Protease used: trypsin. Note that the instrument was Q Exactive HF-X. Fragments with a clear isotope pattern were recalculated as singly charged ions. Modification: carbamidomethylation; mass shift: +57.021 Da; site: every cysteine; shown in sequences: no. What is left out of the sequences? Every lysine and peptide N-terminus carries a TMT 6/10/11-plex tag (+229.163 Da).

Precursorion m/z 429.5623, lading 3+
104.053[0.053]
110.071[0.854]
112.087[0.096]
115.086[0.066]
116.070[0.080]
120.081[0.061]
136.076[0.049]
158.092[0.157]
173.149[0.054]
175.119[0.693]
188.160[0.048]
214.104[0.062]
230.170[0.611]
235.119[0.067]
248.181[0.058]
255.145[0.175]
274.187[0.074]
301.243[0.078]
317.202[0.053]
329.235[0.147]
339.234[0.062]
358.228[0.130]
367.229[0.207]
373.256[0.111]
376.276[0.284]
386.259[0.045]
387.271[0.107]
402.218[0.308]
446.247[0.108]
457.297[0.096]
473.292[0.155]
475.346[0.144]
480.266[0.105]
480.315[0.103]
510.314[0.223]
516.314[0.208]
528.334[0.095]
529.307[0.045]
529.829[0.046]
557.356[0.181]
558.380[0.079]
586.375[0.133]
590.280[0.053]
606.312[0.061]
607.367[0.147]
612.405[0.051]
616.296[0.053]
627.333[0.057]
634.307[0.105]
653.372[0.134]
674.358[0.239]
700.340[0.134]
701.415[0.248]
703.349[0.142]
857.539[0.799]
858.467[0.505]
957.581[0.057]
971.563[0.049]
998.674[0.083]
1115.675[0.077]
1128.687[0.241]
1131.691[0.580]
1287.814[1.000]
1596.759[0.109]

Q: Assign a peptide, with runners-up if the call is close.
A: GDMTHELVR
Estimated probability: 0.99
Lower-ranked matches: n/a

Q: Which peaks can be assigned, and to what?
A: 104.053 -> imm M, 110.071 -> imm H, 112.087 -> imm R-17, 158.092 -> y1-17, 175.119 -> y1, 230.170 -> intact tag, 274.187 -> y2, 387.271 -> y3, 402.218 -> b2, 516.314 -> y4, 606.312 -> a4, 616.296 -> b4-18, 634.307 -> b4, 653.372 -> y5

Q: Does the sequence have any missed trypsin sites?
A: None were missed.

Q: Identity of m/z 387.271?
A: The annotation at m/z 387.271 is y3, which stands for the last 3 residues (LVR), charge 1+.